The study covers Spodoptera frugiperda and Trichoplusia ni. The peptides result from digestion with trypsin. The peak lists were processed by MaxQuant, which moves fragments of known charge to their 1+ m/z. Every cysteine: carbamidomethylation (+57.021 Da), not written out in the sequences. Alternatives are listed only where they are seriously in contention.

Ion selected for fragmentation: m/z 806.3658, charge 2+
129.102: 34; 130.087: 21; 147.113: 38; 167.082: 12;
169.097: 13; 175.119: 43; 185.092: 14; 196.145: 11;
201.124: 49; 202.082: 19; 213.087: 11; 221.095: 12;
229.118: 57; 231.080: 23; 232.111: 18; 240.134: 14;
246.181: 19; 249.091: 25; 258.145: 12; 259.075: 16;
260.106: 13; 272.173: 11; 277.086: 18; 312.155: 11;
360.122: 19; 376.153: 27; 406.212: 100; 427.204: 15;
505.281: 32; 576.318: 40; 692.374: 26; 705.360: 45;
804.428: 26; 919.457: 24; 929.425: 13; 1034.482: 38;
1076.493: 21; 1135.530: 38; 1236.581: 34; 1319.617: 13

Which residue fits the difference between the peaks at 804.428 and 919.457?
The gap is 115.029, which matches aspartate (D), residue mass 115.027.

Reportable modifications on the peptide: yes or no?
Yes. Present: oxidation on M3.

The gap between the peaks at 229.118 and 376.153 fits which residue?
The spacing comes out at 147.035. That corresponds to methionine (M) with oxidation, residue mass 147.035.

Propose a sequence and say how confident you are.
VEM[+15.9949]TTDDVEAVCVK
Reliability: very strong

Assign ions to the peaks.
129.102 y1-H2O, 130.087 y1-NH3, 147.113 y1, 201.124 a2, 221.095 int(M[+15.9949]T-CO), 229.118 b2, 231.080 int(M[+15.9949]T-H2O), 232.111 int(VC-CO), 246.181 y2, 249.091 int(M[+15.9949]T), 259.075 int(EM[+15.9949]-H2O), 260.106 int(VC), 277.086 int(EM[+15.9949]), 312.155 b3-CH4SO, 376.153 b3, 406.212 y3, 505.281 y4, 576.318 y5, 705.360 y6, 804.428 y7, 919.457 y8, 1034.482 y9, 1135.530 y10, 1236.581 y11, 1319.617 y12-CH4SO